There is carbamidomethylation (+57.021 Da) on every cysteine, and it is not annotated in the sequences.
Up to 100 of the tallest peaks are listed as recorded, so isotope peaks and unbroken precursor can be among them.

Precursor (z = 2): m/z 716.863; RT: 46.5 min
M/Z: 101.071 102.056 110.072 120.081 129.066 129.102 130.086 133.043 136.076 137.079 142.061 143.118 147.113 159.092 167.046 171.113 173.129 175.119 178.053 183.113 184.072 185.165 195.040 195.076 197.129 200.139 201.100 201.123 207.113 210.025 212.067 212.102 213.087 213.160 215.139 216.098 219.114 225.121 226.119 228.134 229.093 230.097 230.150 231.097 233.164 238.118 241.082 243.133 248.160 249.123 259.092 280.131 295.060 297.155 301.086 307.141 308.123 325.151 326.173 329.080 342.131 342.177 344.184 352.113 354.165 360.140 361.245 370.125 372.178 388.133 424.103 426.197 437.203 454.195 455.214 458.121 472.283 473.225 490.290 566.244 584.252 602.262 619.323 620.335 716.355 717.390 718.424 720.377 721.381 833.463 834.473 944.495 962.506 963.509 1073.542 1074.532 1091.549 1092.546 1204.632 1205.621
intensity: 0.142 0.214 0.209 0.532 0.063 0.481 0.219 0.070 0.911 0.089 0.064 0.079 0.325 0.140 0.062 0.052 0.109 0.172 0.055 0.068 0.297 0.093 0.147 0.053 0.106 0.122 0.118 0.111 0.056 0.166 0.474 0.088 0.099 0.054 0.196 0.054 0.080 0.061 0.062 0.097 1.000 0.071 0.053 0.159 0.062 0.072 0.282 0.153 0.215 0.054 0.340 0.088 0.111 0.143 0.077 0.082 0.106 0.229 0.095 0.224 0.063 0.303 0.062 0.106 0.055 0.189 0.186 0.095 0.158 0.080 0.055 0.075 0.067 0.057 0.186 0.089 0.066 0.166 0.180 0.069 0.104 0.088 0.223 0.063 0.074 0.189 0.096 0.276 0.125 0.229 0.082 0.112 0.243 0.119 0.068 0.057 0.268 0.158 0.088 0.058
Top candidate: NNLEELTEELTK, 99%
Calculated monoisotopic mass: 1431.7093 Da
Matched intensity: 44%
Cleavages seen: 9 of 11
Protein match: Dynein regulatory complex subunit 2 (CCDC65, Q8IXS2)
Protein positions: 382-393
Neutral mass: 1431.711 Da
What each peak is: 147.113 -> y1+ | 248.160 -> y2+ | 361.245 -> y3+ | 490.290 -> y4+ | 720.377 -> y6+ | 833.463 -> y7+ | 962.506 -> y8+ | 1091.549 -> y9+ | 1204.632 -> y10+ | 229.093 -> b2+ | 342.177 -> b3+ | 129.102 -> y1-H2O+ | 130.086 -> y1-NH3+ | 230.150 -> y2-H2O+ | 944.495 -> y8-H2O+ | 1073.542 -> y9-H2O+ | 212.067 -> b2-NH3+ | 325.151 -> b3-NH3+ | 454.195 -> b4-NH3+ | 201.100 -> a2+ | 326.173 -> ELT-H2O internal | 342.131 -> TEE-H2O internal | 344.184 -> ELT internal | 354.165 -> LEE-H2O internal | 360.140 -> TEE internal | 372.178 -> LEE internal | 473.225 -> EELT internal | 102.056 -> imm. E | 230.097 -> b2+ isotope | 721.381 -> y6+ isotope | 834.473 -> y7+ isotope | 963.509 -> y8+ isotope | 1092.546 -> y9+ isotope

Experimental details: Organism: Homo sapiens. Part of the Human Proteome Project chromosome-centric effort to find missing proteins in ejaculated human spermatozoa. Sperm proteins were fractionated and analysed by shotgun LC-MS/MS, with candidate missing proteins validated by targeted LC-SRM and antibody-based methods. Conditions of this sample: material: ejaculated spermatozoa. Cleavage enzyme: trypsin. These are HCD spectra.